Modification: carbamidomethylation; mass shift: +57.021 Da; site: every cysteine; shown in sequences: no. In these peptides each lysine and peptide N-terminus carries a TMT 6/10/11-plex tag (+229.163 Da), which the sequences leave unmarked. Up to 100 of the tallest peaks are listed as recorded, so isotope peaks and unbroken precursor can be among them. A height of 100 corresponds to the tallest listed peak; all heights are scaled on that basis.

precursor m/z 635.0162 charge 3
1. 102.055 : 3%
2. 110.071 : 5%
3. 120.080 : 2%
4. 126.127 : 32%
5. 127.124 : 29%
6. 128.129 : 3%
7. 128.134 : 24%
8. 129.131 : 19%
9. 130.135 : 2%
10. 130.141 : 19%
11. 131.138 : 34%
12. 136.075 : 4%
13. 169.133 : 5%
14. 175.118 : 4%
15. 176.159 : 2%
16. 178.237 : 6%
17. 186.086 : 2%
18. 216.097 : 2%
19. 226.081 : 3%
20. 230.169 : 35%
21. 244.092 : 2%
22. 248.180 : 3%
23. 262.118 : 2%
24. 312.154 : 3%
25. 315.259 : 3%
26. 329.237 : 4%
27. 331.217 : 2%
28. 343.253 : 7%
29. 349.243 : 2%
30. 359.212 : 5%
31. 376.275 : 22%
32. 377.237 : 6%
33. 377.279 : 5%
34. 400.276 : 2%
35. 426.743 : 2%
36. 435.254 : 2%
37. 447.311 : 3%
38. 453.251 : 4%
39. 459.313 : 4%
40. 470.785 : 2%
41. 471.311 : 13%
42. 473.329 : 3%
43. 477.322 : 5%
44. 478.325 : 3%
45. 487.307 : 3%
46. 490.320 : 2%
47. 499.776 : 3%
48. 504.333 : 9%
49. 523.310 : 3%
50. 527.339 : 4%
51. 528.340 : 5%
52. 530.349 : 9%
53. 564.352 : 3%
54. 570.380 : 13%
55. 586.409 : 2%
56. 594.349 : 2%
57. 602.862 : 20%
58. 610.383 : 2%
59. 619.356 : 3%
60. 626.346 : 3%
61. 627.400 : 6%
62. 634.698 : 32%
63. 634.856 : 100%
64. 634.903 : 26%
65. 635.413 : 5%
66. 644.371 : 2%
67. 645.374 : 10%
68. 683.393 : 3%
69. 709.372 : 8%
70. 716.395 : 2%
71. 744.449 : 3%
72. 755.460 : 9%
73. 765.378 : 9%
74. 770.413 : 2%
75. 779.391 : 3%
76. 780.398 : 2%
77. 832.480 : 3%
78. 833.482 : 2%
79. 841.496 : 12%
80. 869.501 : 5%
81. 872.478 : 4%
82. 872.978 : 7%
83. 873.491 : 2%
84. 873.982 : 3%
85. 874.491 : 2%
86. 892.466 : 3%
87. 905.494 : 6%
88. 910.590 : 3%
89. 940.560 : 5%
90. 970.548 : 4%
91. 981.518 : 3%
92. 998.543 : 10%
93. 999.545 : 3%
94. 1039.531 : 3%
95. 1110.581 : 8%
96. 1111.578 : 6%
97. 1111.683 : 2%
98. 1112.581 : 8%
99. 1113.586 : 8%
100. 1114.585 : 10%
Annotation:
- 376.275: y1
- 523.310: y2
- 594.349: y3
- 709.372: y4
- 905.494: y6
- 453.251: y6²⁺
- 343.253: b1
- 471.311: b2
- 570.380: b3
- 627.400: b4
- 755.460: b5
- 869.501: b6
- 998.543: b7
- 459.313: y2-CH4SO
- 530.349: y3-CH4SO
- 645.374: y4-CH4SO
- 841.496: y6-CH4SO
- 981.518: b7-NH3
- 315.259: a1
- 970.548: a7
- 312.154: internal PVD
- 102.055: imm(E)
- 230.169: whole tag
- 126.127: reporter
- 127.124: reporter
- 128.129: reporter
- 128.134: reporter
- 129.131: reporter
- 130.135: reporter
- 130.141: reporter
- 131.138: reporter
- 377.279: y1+i
- 999.545: b7+i
Peptide: IQVGQNEPVDAM(ox)K
ID confidence: firm
Modifications: oxidation on M12
Formula: C76[13C]8H141N19[15N]2O26S
Precursor error: -1.0 ppm
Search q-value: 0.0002
Protein match: Fatty acid hydroxylase domain-containing protein (FAXDC2, A0ABI7X008)
Location: 150-162
Species: Felis catus
Order taken from the database: P8-V9

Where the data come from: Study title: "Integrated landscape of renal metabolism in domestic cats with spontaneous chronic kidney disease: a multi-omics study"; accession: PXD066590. The origin of the sample is Felis catus. Sample conditions: material: kidney cortex. Cleaved with trypsin. The instrument in this experiment was Orbitrap Fusion Lumos.